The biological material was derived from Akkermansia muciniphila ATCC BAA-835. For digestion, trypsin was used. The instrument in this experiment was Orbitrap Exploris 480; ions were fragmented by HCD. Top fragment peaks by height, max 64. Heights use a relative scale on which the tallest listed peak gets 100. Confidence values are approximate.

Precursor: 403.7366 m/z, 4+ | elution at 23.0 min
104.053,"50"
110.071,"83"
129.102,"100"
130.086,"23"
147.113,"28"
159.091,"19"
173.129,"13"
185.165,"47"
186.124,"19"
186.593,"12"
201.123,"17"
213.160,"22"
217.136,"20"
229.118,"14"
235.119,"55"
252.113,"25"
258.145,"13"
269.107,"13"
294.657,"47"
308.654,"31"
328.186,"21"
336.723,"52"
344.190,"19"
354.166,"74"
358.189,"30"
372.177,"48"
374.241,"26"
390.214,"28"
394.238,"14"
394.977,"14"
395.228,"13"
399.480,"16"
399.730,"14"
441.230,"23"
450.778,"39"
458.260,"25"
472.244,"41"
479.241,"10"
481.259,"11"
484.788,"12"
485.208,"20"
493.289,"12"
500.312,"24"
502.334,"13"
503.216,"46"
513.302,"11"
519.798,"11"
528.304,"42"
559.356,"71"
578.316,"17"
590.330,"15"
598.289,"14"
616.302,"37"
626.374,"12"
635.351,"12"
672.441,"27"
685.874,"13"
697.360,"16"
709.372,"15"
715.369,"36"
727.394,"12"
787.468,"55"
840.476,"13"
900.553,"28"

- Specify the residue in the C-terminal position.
  K, that is, lysine.

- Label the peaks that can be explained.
  110.07 = Imm-H, 129.10 = y1-H2O, 130.09 = y1-NH3, 147.11 = y1, 159.09 = Imm-W, 258.15 = internal SLG, 390.21 = y3, 399.48 = prec-NH3^4, 399.73 = prec-NH3^4 isotope, 441.23 = b4-NH3, 458.26 = b4, 484.79 = y8^2, 528.30 = y9^2, 590.33 = y5, 635.35 = y11^2, 685.87 = y12^2, 709.37 = y6-H2O, 727.39 = y6, 840.48 = y7

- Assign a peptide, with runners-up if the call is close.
  1. KLTDVSKLHSLGWK: secure, 99%
Probably co-isolated: HPHMIVLDLGKVQK, 4+, precursor 404.49. Ions: 235.12 = b2, 372.18 = b3, 374.24 = y3, 502.33 = y4, 503.22 = b4, 559.36 = y5, 616.30 = b5, 672.44 = y6, 715.37 = b6, 787.47 = y7, 900.55 = y8